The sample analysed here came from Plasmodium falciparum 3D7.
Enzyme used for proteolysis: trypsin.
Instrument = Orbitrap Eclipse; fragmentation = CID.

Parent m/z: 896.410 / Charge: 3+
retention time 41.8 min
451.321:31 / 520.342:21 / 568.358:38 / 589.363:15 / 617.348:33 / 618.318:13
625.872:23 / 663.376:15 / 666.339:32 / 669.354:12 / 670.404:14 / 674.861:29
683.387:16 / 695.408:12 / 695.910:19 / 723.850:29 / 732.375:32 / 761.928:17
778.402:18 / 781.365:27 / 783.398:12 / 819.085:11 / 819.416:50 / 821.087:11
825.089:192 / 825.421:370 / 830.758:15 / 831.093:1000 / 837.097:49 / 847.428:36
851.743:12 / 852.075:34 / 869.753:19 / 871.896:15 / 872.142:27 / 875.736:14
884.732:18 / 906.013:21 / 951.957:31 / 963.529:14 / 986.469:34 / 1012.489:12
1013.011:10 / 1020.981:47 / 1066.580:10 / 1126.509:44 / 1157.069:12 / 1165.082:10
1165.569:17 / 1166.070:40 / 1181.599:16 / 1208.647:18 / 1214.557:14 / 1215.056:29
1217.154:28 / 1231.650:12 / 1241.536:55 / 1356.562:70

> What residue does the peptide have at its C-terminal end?
Lysine [K].

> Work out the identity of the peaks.
451.321  y1+
520.342  y2-H3PO4+
617.348  y5-H3PO4++
618.318  y2+
666.339  y5++
669.354  b3+
674.861  y6-H3PO4++
723.850  y6++
732.375  y7-H3PO4++
781.365  y7++
783.398  b4+
951.957  b11++
986.469  b12-H3PO4++
1126.509  b7+
1241.536  b8+
1356.562  b9+

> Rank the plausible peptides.
[TMTpro]-SNYNNNDDDK[TMTpro]NS[Phospho]S[Phospho]K[TMTpro] (prob. 0.99)

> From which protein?
WD repeat-containing protein, putative (PF3D7_1004200, Q8IJZ5), residues 2063 to 2076.